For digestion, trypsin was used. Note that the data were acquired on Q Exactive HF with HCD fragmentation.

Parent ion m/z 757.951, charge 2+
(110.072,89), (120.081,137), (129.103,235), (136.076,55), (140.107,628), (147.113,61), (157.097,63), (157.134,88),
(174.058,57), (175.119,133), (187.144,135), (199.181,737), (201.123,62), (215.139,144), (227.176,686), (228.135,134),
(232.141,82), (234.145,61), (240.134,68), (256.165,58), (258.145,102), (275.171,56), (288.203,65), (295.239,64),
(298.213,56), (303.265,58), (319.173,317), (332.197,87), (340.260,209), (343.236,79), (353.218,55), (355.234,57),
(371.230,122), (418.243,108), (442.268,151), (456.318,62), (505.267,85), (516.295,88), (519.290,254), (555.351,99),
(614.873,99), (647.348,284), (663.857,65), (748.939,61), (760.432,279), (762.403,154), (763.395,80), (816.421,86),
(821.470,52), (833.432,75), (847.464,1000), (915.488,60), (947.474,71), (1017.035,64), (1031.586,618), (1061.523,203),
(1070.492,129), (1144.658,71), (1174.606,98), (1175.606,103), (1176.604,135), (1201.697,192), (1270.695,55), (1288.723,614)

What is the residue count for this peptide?
Peptide length = 14 residues.

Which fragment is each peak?
y1 (175.119), y2 (232.141), y3 (319.173), y4 (418.243), y5 (519.290), y6 (647.348), y7 (760.432), y8 (847.464), y9 (1031.586), y9++ (516.295), y11 (1201.697), y12 (1288.723), b2 (227.176), b4 (371.230), b4-H2O (353.218), a2 (199.181), a4 (343.236), precursor-H2O++ (748.939), int. LS (201.123), int. LSG-H2O (240.134), int. LSG (258.145), int. LK[Propionyl] (298.213), int. GLK[Propionyl] (355.234), int. SGLK[Propionyl] (442.268)

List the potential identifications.
ILSGLK[Propionyl]SLQTVSGR, probability 0.90

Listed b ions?
b2 and b4.

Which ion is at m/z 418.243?
At m/z 418.243 the ion is y4, which denotes the last 4 residues (VSGR), charge 1+.

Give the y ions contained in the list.
y1, y2, y3, y4, y5, y6, y7, y8, y9, y11 and y12.

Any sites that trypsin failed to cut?
Missed sites: 0.